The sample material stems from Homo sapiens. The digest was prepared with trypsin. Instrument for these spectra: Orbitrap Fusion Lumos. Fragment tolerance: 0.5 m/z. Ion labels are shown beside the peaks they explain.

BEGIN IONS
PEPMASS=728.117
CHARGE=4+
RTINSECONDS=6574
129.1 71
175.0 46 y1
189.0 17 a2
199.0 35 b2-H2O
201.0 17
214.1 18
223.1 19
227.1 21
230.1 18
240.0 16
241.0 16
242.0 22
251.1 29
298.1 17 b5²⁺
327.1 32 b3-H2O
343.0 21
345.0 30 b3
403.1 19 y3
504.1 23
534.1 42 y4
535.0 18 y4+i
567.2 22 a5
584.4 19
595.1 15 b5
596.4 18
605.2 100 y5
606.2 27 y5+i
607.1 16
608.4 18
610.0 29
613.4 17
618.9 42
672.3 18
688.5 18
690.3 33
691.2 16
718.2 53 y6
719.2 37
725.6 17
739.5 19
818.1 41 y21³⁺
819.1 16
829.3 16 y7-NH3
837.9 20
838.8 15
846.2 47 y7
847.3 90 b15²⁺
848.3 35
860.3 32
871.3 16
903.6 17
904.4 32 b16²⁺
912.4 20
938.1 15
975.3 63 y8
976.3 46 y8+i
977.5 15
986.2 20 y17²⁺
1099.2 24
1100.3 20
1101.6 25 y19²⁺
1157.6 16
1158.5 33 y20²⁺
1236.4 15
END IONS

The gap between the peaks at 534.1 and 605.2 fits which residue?
Measured gap 71.1 versus residue mass 71.0: a match to alanine (A).

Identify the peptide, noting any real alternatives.
DTQLHLDDAIRGQDDLKEQLAMVER
ID confidence: confident, 99%
Alternatives: -

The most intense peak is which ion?
m/z 605.2 corresponds to y5, i.e. the last 5 residues (AMVER), charge 1+.

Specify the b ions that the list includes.
b3, b5, b15 and b16.

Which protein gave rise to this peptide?
Myosin-4 (MYH4, Q9Y623), residues 1656 to 1680.

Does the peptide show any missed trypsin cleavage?
Yes; the enzyme missed 2, after R11 and K17.